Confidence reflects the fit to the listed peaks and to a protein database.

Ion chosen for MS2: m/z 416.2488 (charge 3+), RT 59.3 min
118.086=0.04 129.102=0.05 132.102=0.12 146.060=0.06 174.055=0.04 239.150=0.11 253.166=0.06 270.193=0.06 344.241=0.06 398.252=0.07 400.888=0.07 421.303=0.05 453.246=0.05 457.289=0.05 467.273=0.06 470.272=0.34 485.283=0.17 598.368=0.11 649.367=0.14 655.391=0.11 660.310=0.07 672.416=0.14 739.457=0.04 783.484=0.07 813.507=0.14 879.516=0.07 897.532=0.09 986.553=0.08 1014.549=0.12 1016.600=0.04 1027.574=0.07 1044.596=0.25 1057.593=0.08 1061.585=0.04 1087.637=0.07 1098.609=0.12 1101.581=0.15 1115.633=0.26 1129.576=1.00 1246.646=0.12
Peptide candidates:
* RLQSLGKNFAL (99%)
Formula: C56H95N17O15; Explained intensity: 41%; Protein's organism: Homo sapiens; Observed mass: 1245.725 Da
Peak assignments:
y1: 132.102
b2-NH3: 253.166
b2: 270.193
b3: 398.252
a4: 457.289
b4-H2O: 467.273
b4: 485.283
b5: 598.368
y6: 649.367
b6: 655.391
b7: 783.484
b8-H2O: 879.516
b8: 897.532
a9: 1016.600
b9-NH3: 1027.574
b9: 1044.596
a10: 1087.637
b10-NH3: 1098.609
b10: 1115.633

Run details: In terms of species, the sample is from Homo sapiens. The peptides under study were measured in the absence of a protease digestion step. Recorded on Orbitrap Fusion.